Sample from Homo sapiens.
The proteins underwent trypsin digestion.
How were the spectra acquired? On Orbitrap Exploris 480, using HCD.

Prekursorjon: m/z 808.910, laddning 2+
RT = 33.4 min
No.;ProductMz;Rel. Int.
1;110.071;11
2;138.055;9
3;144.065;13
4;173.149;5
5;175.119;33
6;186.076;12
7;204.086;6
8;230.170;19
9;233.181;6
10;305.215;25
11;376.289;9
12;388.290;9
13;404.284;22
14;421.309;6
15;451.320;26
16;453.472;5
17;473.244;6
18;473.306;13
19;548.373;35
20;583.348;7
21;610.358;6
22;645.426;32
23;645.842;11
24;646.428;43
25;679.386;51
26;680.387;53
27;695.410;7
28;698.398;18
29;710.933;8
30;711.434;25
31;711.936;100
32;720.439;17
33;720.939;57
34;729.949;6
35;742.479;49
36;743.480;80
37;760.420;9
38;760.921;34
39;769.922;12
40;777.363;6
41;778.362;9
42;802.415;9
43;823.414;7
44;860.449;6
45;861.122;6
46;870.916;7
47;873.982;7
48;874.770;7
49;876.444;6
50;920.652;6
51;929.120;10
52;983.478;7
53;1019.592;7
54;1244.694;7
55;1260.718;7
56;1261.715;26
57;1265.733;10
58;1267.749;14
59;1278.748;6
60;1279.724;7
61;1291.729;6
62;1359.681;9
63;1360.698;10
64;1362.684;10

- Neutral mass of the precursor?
  Computed: 1615.805 Da. Method: (m/z − 1.00728) × 2.

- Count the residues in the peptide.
  Its length is 8 residues.

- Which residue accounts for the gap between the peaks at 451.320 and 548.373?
  The separation is 97.053, consistent with proline (P) at residue mass 97.053.

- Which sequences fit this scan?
  (tmtpro)-VS(ph)HS(ph)PPPK(tmtpro)
Est. probability: 99%

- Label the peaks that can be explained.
  451.320 [y1 +K(tmtpro)], 548.373 [y2 +P], 645.426 [y3 +P], 742.479 [y4 +P], 404.284 [b1 +(tmtpro)-V], 473.306 [b2-H3PO4], 610.358 [b3-H3PO4], 777.363 [b4-H3PO4], 376.289 [a1], 110.071 [imm. H], 305.215 [cleaved tag]